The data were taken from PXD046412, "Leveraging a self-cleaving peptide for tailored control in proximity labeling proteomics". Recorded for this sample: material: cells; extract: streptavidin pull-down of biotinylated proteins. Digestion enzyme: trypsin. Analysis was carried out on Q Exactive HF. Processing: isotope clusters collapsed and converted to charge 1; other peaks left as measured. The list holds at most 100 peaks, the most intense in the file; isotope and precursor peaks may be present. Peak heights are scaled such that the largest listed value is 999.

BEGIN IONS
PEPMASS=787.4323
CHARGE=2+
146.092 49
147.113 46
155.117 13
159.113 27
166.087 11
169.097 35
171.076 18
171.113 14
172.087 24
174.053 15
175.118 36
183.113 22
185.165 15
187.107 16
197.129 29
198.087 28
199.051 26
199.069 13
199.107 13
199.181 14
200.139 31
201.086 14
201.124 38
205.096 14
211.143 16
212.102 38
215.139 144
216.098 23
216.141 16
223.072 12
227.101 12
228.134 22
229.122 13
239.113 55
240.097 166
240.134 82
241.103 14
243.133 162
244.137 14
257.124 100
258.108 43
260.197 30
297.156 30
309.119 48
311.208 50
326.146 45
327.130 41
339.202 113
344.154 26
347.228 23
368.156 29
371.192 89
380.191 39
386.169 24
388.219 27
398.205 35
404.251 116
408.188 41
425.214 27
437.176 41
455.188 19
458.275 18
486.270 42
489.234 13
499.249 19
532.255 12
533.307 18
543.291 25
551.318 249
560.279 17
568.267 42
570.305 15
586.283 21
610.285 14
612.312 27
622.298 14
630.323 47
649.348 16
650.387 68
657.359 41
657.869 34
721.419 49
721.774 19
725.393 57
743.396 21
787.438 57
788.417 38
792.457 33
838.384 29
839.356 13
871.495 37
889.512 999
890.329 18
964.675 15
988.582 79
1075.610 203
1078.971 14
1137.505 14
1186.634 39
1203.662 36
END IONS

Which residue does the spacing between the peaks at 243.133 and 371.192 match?
The separation is 128.059, consistent with glutamine (Q) at residue mass 128.059.

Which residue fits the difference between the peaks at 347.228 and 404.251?
For a gap of 57.023, the match is glycine (G), with residue mass 57.021.

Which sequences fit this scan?
LEQQSVPAAVFGSLK (confidence 99%)

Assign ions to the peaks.
147.113 y1; 159.113 SV-CO internal; 169.097 PA internal; 171.113 AV internal; 183.113 SL-H2O internal; 187.107 SV internal; 197.129 VP internal; 198.087 QS-H2O internal; 201.124 SL internal; 205.096 FG internal; 215.139 a2; 216.098 QS internal; 216.141 a2 M+1; 240.097 EQ-H2O internal; 240.134 PAA internal; 241.103 EQ-H2O internal M+1; 243.133 b2; 244.137 b2 M+1; 257.124 QQ internal; 258.108 EQ internal; 260.197 y2; 326.146 QQS-H2O internal; 339.202 VPAA internal; 344.154 QQS internal; 347.228 y3; 368.156 EQQ-H2O internal; 371.192 b3; 386.169 EQQ internal; 388.219 y8-NH3²⁺; 404.251 y4; 486.270 PAAVF internal; 499.249 b4; 533.307 y5-H2O; 543.291 PAAVFG internal; 551.318 y5; 568.267 b5-H2O; 586.283 b5; 650.387 y6; 657.359 y13-H2O²⁺; 721.419 y7; 792.457 y8; 871.495 y9-H2O; 889.512 y9; 988.582 y10; 1075.610 y11; 1186.634 y12-NH3; 1203.662 y12